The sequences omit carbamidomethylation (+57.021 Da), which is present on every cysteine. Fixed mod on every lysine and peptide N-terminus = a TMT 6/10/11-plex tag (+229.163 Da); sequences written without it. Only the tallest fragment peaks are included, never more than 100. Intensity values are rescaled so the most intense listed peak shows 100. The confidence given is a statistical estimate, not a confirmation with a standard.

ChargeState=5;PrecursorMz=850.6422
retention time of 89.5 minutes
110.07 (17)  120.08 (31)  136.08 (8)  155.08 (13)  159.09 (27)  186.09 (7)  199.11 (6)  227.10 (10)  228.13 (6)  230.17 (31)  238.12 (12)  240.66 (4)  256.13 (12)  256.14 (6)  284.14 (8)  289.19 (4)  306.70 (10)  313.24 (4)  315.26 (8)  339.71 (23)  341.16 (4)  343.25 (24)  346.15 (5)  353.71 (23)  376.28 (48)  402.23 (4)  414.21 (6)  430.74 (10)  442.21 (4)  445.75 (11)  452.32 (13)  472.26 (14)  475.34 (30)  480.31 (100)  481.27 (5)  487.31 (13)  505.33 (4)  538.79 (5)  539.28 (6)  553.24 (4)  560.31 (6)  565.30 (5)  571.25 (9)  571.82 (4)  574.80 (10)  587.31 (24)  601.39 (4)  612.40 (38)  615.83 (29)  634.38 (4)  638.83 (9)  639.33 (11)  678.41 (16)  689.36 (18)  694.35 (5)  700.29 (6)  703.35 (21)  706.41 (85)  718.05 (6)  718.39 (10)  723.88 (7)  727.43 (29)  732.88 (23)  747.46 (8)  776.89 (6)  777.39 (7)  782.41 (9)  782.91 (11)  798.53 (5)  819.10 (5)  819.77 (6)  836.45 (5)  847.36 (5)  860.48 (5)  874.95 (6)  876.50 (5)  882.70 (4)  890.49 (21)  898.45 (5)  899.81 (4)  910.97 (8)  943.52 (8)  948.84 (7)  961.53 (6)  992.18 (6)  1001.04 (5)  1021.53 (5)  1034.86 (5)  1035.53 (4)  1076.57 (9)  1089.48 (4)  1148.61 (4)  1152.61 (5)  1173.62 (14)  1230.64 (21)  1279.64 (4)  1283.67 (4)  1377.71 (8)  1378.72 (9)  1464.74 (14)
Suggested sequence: IHPEPGTWEEFLEKFMAGQVSFGPWYDHVK
Conf.: 99%
Error: -0.1 ppm | Explained intensity: 88% | Backbone bonds with an ion: 25 of 29 | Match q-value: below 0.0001 | From protein: Sulfotransferase 1 family member D1 (Sult1d1, Q3UZZ6) | Species: Mus musculus | Stretches of unproven order: L12-E13, F15-A17, G18-Q19
Fragment ions: 480.31 b2, 706.41 b4, 376.28 y1, 612.40 y3, 120.08 imm. F, 230.17 cleaved tag, 475.34 y2, 615.83 y8^2, 727.43 y4, 159.09 imm. W, 343.25 b1, 587.31 y7^2, 732.88 y10^2, 353.71 b4^2, 890.49 y5, 703.35 b10^2, 1230.64 y8, 689.36 y9^2, 110.07 imm. H, 678.41 a4, 1464.74 y10, 1173.62 y7, 472.26 b7-H2O^2, 487.31 internal-EK, 155.08 internal-PG, 452.32 a2, 256.13 internal-PGT, 238.12 internal-PGT-H2O, 782.91 y11^2 isotope, 445.75 y5^2, 639.33 b9^2 isotope, 227.10 internal-PE, 306.70 y3^2, 430.74 b6^2, 718.39 b14^3 isotope, 1378.72 y9 isotope, 638.83 b9^2, 1076.57 y6, 571.25 internal-PGTWE, 782.41 y11^2, 315.26 a1, 284.14 internal-PW, 943.52 b7-H2O, 136.08 imm. Y, 1377.71 y9, 747.46 internal-FLEK, 777.39 b11^2 isotope, 723.88 y10-H2O^2, 186.09 internal-GQ, 948.84 y20^3, 256.14 internal-PW-CO, 776.89 b11^2, 199.11 internal-PE-CO, 874.95 y13^2, 961.53 b7, 718.05 b14^3, 700.29 internal-PGTWEE, 228.13 internal-QV, 538.79 y6^2, 1034.86 y22^3, 481.27 b7^2, 565.30 b8-H2O^2, 860.48 b6, 694.35 b10-H2O^2, 819.10 y17^3, 634.38 internal-EKF, 505.33 internal-KF, 240.66 b2^2, 442.21 internal-PGTW, 341.16 internal-GPW, 289.19 b3^2, 1283.67 y18-H2O^2, 899.81 y19^3, 402.23 b5^2

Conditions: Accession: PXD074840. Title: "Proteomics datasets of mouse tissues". The sample was taken from Mus musculus. The sample: strain: C57BL/6N; sex: male and female mixed in TMT set. Peptides were produced with trypsin as the protease. The spectra come from Orbitrap Exploris 240, and fragmentation was by HCD.